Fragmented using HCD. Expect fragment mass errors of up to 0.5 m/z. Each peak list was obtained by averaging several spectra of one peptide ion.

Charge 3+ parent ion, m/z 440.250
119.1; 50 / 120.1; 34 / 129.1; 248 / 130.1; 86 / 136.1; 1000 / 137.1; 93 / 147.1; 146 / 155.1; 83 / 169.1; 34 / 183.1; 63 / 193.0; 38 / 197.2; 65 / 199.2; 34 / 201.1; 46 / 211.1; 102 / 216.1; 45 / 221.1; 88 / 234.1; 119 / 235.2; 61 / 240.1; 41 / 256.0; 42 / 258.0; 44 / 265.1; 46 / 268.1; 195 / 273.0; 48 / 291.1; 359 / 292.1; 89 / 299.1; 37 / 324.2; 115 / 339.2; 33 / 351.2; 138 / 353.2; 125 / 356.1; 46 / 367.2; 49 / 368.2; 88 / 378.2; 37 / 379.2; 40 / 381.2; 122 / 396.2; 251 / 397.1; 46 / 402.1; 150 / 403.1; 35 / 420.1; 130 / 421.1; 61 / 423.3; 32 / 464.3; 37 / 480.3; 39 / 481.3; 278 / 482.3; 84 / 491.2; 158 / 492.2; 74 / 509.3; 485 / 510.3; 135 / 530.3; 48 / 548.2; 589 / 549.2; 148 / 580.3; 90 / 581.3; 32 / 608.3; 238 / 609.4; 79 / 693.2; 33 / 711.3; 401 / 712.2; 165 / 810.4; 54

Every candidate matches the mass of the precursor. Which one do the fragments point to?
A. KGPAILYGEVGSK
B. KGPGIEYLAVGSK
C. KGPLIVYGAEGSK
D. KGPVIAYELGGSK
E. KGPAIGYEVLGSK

Answer: C

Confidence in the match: secure
Peak identities: 129.1 (y1-H2O); 136.1 (Imm-Y); 147.1 (y1); 216.1 (y2-H2O); 234.1 (y2); 265.1 (b3-H2O); 291.1 (y3); 356.1 (y7^2); 368.2 (a4); 378.2 (b4-H2O); 379.2 (b4-NH3); 396.2 (b4); 397.1 (b4+i); 402.1 (y4-H2O); 420.1 (y4); 481.3 (a5); 491.2 (y5); 509.3 (b5); 510.3 (b5+i); 548.2 (y6); 549.2 (y6+i); 608.3 (b6); 609.4 (b6+i); 693.2 (y7-H2O); 711.3 (y7); 712.2 (y7+i); 810.4 (y8)